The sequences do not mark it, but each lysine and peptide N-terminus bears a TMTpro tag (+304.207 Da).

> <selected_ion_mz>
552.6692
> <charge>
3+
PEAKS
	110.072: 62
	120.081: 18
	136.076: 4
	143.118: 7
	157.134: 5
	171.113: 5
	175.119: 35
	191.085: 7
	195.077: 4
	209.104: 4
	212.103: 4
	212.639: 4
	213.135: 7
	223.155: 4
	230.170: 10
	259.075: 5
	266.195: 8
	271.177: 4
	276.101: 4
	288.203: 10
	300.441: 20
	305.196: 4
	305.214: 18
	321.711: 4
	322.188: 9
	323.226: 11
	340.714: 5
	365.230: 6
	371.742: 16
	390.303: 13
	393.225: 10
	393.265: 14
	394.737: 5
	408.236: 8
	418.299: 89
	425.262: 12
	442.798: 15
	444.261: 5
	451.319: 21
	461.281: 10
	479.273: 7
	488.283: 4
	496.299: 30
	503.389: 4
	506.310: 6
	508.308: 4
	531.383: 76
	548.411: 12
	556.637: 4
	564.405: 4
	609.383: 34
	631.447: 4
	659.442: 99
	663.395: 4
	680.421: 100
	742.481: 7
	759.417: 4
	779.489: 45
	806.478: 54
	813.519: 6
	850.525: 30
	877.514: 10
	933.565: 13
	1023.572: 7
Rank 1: LIQM(+15.99)AVALAHIR
Estimated confidence: confident, 99%
Molecular formula: C68[13C]7H131N19[15N]2O18S; Calculated mass: 1654.9877 Da; Share of listed intensity explained: 77%; Backbone bonds with an ion: 11 of 11; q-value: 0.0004; Source protein: 2',5'-phosphodiesterase 12 (PDE12, Q6L8Q7); Protein positions: 468-479; Species: Homo sapiens; Observed mass: 1654.986 Da; Order not fixed by the main ion series: none
Marked peaks: y6 680.421, b3 659.442, b1 418.299, b2 531.383, imm H 110.072, b4 806.478, y7 779.489, y1 175.119, y5 609.383, y4 496.299, y8 850.525, cleaved tag 305.214, a1 390.303, y9-CH4SO 933.565, y3 425.262, b5 877.514, int(ALAH) 393.225, y2 288.203, int(LAH) 322.188, y3-NH3 408.236, y3^2 213.135, int(AV-CO) 143.118, b4-CH4SO 742.481, y4-NH3 479.273, b5-CH4SO 813.519, y6^2 340.714, int(AV) 171.113, int(QM(+15.99)) 276.101, a2 503.389, int(AH) 209.104, y5^2 305.196, a3 631.447, y2-NH3 271.177, y6-NH3 663.395

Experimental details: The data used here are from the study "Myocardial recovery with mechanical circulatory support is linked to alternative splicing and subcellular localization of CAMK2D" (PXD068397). Material from Homo sapiens was analysed. Digested with trypsin. Acquisition was done on Q Exactive HF-X. Fragments with a clear isotope pattern were recalculated as singly charged ions.